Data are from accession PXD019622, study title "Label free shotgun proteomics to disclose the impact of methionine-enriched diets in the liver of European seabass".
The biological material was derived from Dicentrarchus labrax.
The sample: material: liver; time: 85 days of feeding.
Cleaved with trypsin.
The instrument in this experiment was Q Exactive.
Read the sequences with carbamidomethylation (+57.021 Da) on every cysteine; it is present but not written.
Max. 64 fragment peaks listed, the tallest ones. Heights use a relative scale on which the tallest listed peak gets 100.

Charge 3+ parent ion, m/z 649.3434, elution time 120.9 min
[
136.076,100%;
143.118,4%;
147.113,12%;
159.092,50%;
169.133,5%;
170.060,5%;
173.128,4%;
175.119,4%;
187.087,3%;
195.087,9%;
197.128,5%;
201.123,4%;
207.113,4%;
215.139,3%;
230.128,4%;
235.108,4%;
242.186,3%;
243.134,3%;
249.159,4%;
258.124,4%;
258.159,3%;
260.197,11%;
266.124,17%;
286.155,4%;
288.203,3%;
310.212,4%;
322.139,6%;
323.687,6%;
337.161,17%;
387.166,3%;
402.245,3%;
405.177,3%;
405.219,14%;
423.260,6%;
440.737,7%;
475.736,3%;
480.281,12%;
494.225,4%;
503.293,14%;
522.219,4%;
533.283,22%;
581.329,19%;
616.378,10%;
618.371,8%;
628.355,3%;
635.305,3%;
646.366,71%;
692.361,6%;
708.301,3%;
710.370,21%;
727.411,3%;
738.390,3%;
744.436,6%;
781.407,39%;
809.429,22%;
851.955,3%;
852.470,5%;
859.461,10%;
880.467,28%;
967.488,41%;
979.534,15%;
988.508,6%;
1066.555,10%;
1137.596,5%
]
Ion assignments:
mz,ion
147.113,y1 +K
260.197,y2 +L
423.260,y3 +Y
480.281,y4 +G
581.329,y5 +T
710.370,y6 +E
781.407,y7 +A
967.488,y8 +W
1066.555,y9 +V
1137.596,y10 +A
195.087,b2 +GH
266.124,b3 +A
337.161,b4 +A
533.283,b6 +PV
646.366,b7 +L
323.687,b7^2
809.429,b8 +Y
405.219,b8^2
880.467,b9 +A
440.737,b9^2
979.534,b10 +V
242.186,y2-H2O
692.361,y6-H2O
475.736,y8-NH3^2
628.355,b7-H2O
618.371,a7
852.470,a9
169.133,PV-CO internal
197.128,PV internal
207.113,YA-CO internal
230.128,WA-CO internal
235.108,YA internal
258.124,WA internal
258.159,VW-CO internal
286.155,VW internal
310.212,PVL internal
322.139,TGY internal
387.166,WAE internal
136.076,Imm-Y
159.092,Imm-W
Putative peptide: GHAAPVLYAVWAETGYLK
ID confidence: 99%
Modifications: none; Share of listed intensity explained: 85%; Cleavages seen: 15 of 17; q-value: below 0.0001; Neutral mass: 1945.008 Da